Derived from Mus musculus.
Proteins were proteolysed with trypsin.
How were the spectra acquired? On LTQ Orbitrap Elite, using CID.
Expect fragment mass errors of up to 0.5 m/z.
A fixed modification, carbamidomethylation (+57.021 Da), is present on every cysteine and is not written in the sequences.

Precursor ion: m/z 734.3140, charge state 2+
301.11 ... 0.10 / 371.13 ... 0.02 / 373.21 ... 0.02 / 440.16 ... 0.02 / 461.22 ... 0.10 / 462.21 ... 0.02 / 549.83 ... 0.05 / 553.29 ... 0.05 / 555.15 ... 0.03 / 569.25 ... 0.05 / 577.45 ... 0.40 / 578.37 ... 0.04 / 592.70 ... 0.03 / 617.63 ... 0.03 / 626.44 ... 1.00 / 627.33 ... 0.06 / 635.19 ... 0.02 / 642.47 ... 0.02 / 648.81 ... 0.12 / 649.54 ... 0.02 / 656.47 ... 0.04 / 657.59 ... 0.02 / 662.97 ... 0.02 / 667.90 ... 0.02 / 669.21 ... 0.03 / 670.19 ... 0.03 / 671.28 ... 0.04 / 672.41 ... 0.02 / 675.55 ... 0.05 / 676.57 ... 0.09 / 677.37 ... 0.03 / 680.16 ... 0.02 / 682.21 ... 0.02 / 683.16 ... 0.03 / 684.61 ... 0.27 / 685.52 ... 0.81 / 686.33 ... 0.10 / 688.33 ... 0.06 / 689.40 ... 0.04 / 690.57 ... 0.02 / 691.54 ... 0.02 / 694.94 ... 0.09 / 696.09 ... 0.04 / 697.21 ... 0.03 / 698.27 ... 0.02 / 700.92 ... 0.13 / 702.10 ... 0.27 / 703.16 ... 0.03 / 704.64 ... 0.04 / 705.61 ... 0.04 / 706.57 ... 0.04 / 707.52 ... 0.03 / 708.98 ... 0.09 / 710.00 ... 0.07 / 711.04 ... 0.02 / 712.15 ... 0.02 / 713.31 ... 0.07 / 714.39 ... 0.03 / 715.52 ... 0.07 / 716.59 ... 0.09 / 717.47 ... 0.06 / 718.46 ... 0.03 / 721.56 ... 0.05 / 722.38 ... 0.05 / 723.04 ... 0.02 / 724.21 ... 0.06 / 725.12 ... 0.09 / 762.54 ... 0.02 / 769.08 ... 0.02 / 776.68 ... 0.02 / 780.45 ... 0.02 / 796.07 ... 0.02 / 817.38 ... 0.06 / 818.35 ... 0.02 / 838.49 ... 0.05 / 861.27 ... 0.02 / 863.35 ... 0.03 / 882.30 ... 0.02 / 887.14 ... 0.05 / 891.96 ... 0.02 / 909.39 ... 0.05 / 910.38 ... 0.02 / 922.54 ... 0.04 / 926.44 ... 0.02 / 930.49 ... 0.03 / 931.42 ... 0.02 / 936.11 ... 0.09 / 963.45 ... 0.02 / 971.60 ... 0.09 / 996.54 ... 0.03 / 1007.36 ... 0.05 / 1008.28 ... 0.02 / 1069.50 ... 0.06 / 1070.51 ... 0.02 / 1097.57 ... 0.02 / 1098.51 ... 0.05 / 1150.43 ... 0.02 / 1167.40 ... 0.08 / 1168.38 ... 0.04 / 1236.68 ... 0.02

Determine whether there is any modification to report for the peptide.
Yes. Modification entry: phosphorylation on S5.

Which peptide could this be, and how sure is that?
1. TDPGS(+79.97)IENLCPGK (99%)

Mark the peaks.
301.11,y3
371.13,b4
440.16,b5-H3PO4
461.22,y4
462.21,y4 isotope
553.29,b6-H3PO4
577.45,y11-H3PO4^2
626.44,y11^2
671.28,y6-NH3
672.41,y6-NH3 isotope
682.21,b7-H3PO4
685.52,precursor-H3PO4^2
688.33,y6
725.12,precursor-H2O^2
817.38,y7
818.35,y7 isotope
909.39,b9-H3PO4
910.38,b9-H3PO4 isotope
930.49,y8
931.42,y8 isotope
1007.36,b9
1008.28,b9 isotope
1069.50,b10-H3PO4
1070.51,b10-H3PO4 isotope
1097.57,y9
1167.40,b10
1168.38,b10 isotope

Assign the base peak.
m/z 626.44 is assigned as y11^2, that is, the last 11 residues (PGSIENLCPGK), charge 2+.